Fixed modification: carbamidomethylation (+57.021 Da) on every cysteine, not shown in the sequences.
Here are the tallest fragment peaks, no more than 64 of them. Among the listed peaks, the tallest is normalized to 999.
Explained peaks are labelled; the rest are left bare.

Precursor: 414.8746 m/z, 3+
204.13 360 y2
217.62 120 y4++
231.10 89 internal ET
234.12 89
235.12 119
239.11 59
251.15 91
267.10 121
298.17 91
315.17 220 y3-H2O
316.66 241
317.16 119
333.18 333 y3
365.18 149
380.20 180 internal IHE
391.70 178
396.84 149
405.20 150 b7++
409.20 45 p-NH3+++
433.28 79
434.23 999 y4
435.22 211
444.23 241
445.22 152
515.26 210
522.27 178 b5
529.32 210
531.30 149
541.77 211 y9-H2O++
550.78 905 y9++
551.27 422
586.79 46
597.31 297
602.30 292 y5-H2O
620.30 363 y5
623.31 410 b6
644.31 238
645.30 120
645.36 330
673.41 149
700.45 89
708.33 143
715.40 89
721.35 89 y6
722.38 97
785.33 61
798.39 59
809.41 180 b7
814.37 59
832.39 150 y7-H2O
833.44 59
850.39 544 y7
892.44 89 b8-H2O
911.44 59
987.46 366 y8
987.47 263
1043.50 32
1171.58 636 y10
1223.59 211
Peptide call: AAIHETWTEGK, probability 0.99
Modifications: none; Calculated monoisotopic mass: 1241.6041 Da; Intensity explained: 56%; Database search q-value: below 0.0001; Residues the ladder does not order: G10-K11

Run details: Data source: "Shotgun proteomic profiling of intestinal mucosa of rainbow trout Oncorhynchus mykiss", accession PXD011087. Sample from Oncorhynchus mykiss. Rainbow trout were bath-exposed to Yersinia ruckeri biotype 1 (CSF007-82) or biotype 2 (A7959-11), or mock-exposed to sterile broth, and the posterior intestinal mucosa was sampled to profile proteome changes. Pools of three fish form three biological replicates per group; these runs are the information-dependent acquisition runs at 3 days post exposure. Experimental condition: material: posterior intestinal mucosa; treatment: mock exposure (sterile tryptic soya broth); time: 3 days post exposure; extract: FASP tryptic digest. Cleaved with trypsin. Instrument used: TripleTOF 5600.